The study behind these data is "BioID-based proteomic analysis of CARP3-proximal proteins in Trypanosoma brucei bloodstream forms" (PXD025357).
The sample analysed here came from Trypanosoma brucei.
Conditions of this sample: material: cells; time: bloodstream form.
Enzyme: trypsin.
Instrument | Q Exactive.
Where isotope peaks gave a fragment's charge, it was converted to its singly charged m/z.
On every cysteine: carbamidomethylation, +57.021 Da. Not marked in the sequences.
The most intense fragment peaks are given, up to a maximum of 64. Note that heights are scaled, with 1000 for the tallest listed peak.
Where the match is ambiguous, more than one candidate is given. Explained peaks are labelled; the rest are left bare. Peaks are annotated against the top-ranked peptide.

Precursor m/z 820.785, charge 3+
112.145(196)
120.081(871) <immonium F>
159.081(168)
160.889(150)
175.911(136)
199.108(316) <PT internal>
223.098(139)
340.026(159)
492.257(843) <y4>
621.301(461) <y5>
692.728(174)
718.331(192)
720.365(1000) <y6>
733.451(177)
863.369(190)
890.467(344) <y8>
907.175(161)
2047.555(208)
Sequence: ISVPTLSVTPTVLDFGLVEPGYR - low, 60%
Neutral mass: 2459.333 Da